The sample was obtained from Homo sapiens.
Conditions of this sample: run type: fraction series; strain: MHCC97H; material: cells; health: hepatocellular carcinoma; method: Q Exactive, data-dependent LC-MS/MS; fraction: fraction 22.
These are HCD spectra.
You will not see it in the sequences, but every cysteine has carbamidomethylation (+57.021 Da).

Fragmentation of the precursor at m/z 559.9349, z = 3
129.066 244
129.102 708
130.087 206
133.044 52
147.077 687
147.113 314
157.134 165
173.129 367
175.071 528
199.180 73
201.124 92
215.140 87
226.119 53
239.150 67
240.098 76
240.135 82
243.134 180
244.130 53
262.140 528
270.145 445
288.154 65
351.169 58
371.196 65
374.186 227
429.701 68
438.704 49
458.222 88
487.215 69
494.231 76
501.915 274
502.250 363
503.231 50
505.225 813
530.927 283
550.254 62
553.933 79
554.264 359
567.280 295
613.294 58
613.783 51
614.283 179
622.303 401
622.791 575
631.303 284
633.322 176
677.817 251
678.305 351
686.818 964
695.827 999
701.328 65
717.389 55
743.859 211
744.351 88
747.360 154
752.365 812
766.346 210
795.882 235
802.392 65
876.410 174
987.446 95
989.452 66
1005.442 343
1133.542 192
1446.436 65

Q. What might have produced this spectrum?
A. SSIEQKEENKGGEDK (99%)

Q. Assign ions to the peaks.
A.
129.102 → y1-H2O
130.087 → y1-NH3
147.077 → a2
147.113 → y1
173.129 → internal-SI-CO
175.071 → b2
201.124 → internal-SI
215.140 → internal-IE-CO
243.134 → internal-IE
244.130 → y2-H2O
262.140 → y2
270.145 → b3-H2O
288.154 → b3
374.186 → y7++
429.701 → y8-H2O++
438.704 → y8++
458.222 → internal-SIEQ
487.215 → y5-H2O
501.915 → y13+++
502.250 → y13+++ iso1
503.231 → y9++
505.225 → y5
530.927 → y14+++
553.933 → precursor-H2O+++
554.264 → precursor-NH3+++
567.280 → y10++
622.303 → y11-H2O++
622.791 → y11-NH3++
631.303 → y11++
633.322 → y6
686.818 → y12-H2O++
695.827 → y12++
743.859 → y13-NH3++
747.360 → y7
752.365 → y13++
766.346 → b14++
795.882 → y14++
802.392 → b7
876.410 → y8
987.446 → y9-H2O
1005.442 → y9
1133.542 → y10